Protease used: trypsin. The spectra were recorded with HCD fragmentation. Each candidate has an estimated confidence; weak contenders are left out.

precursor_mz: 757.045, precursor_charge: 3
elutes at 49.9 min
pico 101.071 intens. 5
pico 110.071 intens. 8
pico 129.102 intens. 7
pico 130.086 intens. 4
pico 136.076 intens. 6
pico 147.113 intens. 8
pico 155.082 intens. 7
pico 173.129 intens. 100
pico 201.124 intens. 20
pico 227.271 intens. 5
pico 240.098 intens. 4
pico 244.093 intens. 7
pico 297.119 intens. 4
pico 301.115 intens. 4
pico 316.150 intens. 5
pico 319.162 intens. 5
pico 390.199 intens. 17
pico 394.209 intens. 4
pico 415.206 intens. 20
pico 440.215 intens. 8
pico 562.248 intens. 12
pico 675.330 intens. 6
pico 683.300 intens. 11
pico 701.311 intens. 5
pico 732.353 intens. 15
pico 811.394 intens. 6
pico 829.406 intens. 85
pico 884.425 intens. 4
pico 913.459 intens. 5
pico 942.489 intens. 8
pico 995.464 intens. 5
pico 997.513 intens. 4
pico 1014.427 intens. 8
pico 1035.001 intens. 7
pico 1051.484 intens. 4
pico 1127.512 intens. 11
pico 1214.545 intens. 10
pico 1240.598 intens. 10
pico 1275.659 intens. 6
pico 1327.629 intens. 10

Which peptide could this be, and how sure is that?
SIDQGLNEHGYIIPGLGDAGDK [secure]

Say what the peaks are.
101.071 immonium Q; 110.071 immonium H; 129.102 y1-H2O; 130.086 y1-NH3; 136.076 immonium Y; 147.113 y1; 155.082 internal PG; 173.129 a2; 201.124 b2; 244.093 internal DQ; 301.115 internal DQG; 316.150 b3; 319.162 y3; 390.199 y4; 415.206 y9^2; 440.215 internal PGLGD; 562.248 y6; 675.330 y7; 732.353 y8; 811.394 y9-H2O; 829.406 y9; 913.459 y18^2; 942.489 y10; 1035.001 y20^2; 1051.484 b10; 1214.545 b11; 1275.659 y13; 1327.629 b12

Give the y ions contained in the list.
y1, y3, y4, y6, y7, y8, y9, y10, y13, y18 and y20.